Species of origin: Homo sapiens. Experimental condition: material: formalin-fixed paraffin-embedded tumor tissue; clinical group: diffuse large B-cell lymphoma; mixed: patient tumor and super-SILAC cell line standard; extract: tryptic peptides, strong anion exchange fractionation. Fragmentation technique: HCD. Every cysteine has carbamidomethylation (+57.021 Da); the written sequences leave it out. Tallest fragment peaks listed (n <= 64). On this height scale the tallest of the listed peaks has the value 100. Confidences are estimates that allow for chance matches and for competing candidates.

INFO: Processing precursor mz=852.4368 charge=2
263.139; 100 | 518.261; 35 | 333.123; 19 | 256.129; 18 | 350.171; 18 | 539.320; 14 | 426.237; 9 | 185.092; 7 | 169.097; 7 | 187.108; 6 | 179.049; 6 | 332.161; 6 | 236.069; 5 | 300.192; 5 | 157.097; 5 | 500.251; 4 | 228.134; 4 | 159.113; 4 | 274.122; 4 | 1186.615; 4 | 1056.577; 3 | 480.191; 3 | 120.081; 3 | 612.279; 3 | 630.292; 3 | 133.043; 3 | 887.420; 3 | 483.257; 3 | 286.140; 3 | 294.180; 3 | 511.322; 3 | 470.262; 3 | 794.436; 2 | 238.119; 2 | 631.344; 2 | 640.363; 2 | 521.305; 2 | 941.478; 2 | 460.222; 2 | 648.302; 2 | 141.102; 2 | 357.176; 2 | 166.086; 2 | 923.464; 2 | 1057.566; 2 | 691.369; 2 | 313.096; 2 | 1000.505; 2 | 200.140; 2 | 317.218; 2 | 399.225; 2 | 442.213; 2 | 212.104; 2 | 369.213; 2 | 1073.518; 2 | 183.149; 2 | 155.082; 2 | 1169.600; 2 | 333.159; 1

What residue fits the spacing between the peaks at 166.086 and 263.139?
Subtraction gives 97.053, which matches the residue mass of proline (P) (97.053).

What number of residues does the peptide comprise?
Peptide length = 16 residues.

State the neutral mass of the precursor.
Applying (m/z − 1.00728) × 2 yields 1702.859 Da.

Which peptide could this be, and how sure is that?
{"SVLCSTPTINIPASPF": "99%"}

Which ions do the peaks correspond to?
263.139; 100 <y(2)> | 518.261; 35 <y(5)> | 333.123; 19 <none> | 256.129; 18 <int PAS> | 350.171; 18 <y(3)> | 539.320; 14 <int PTINI> | 426.237; 9 <int PTIN> | 185.092; 7 <int SP> | 169.097; 7 <b(2)-H2O> | 187.108; 6 <b(2)> | 179.049; 6 <none> | 332.161; 6 <y(3)-H2O> | 236.069; 5 <none> | 300.192; 5 <b(3)> | 157.097; 5 <int SP-CO> | 500.251; 4 <y(5)-H2O> | 228.134; 4 <int IN> | 159.113; 4 <a(2)> | 274.122; 4 <int LC> | 1186.615; 4 <b(11)> | 1056.577; 3 <y(10)> | 480.191; 3 <none> | 120.081; 3 <immonium F> | 612.279; 3 <none> | 630.292; 3 <b(6)-H2O> | 133.043; 3 <immonium C(cam)> | 887.420; 3 <none> | 483.257; 3 <none> | 286.140; 3 <int STP> | 294.180; 3 <none> | 511.322; 3 <none> | 470.262; 3 <none> | 794.436; 2 <none> | 238.119; 2 <int PAS-H2O> | 631.344; 2 <y(6)> | 640.363; 2 <none> | 521.305; 2 <none> | 941.478; 2 <b(9)-H2O> | 460.222; 2 <b(4)> | 648.302; 2 <b(6)> | 141.102; 2 <none> | 357.176; 2 <none> | 166.086; 2 <y(1)> | 923.464; 2 <none> | 1057.566; 2 <none> | 691.369; 2 <none> | 313.096; 2 <none> | 1000.505; 2 <none> | 200.140; 2 <int IN-CO> | 317.218; 2 <none> | 399.225; 2 <none> | 442.213; 2 <b(4)-H2O> | 212.104; 2 <none> | 369.213; 2 <int IPAS> | 1073.518; 2 <none> | 183.149; 2 <none> | 155.082; 2 <none> | 1169.600; 2 <none> | 333.159; 1 <none>

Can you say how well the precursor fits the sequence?
We calculate m/z 852.4373, so the error is -0.6 ppm.